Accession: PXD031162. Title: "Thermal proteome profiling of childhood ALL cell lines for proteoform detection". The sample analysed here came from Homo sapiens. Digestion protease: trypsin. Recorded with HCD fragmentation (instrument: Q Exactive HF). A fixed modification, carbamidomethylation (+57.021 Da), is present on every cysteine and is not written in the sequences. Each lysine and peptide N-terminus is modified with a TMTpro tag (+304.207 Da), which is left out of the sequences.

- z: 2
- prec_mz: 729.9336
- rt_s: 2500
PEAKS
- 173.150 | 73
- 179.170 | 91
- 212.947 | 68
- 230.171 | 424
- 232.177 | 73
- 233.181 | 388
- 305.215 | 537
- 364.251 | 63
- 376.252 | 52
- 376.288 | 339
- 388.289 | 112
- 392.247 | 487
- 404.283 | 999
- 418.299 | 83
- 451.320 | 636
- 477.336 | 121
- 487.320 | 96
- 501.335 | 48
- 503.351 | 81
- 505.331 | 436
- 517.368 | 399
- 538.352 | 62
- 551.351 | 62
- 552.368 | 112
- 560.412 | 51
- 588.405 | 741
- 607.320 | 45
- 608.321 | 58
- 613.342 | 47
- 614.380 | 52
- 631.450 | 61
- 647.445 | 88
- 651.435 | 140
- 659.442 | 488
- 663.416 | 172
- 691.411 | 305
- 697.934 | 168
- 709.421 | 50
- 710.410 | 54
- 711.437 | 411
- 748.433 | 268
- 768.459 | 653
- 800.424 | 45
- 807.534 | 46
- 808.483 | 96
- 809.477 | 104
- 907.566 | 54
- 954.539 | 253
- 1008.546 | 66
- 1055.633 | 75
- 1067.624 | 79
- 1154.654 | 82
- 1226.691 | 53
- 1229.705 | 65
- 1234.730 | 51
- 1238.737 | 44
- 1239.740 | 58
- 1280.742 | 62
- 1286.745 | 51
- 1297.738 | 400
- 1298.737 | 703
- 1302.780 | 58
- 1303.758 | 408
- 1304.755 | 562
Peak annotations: y1 +K = 451.320 | y2 +Y = 614.380 | y3 +P = 711.437 | y4 +G = 768.459 | y5 +W = 954.539 | y6 +L = 1067.624 | b1 +S = 392.247 | b2 +L = 505.331 | b3 +W = 691.411 | b4 +G = 748.433 | b6 +PY = 1008.546 | b2-H2O = 487.320 | a1 = 364.251 | a2 = 477.336 | a3 = 663.416 | cleaved tag = 305.215
Candidates, best first: {"SLWGPYK": 0.99}
Mods: only the fixed ones | Formula: C58[13C]14H109N11[15N]4O16 | Calculated mass: 1457.8528 Da | Precursor mass error: -0.1 ppm | Protein match: Nuclear pore complex protein Nup205 (NUP205, Q92621) | Protein positions: 12-18 | Precursor neutral mass: 1457.853 Da | Peptide ends: one end was not made by the enzyme | Residues whose order the peaks leave open: none